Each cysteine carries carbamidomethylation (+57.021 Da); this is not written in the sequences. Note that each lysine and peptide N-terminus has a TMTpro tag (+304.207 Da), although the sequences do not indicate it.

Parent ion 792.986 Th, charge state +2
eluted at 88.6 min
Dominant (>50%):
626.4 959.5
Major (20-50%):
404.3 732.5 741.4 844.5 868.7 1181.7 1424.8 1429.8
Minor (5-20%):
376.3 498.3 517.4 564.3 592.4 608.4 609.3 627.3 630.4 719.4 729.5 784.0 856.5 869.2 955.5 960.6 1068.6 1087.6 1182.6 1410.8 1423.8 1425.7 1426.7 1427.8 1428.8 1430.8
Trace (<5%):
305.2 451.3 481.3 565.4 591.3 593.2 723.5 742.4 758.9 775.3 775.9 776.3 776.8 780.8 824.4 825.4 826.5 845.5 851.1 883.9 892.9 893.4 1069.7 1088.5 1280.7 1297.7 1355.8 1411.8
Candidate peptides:
1) VLLVDDQPLLR [0.90]
2) VLLVDDQPLIR [0.05]
The I/L forms fit the peaks equally well.
PTMs: only the fixed ones; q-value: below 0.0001
Peak assignments (first sequence):
ion	m/z
b6	959.5
y5	626.4
y10	1181.7
y6	741.4
b5	844.5
b1	404.3
y9	1068.6
b3	630.4
b7	1087.6
b2	517.4
y8	955.5
y5-NH3	609.3
b4	729.5
y5-H2O	608.4
b10	1410.8
y7	856.5
y5 13C	627.3
b6 13C	960.6
y10 13C	1182.6
a1	376.3
y4	498.3
precursor-H2O++	784.0
b9-NH3	1280.7
y10++	591.3
b9	1297.7
y6 13C	742.4
y4-NH3	481.3
b5 13C	845.5
y6-H2O	723.5
b7 13C	1088.5
b10 13C	1411.8

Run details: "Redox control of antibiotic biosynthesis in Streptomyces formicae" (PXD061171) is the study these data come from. The specimen is from Streptomyces formicae. Experimental condition: material: whole-cell biomass; medium: SFM agar; time: 5 days growth. Proteins were subjected to digestion with trypsin. The instrument was Orbitrap Eclipse, and the fragmentation method was CID. Fragment masses are of low resolution, good to about 0.5 m/z.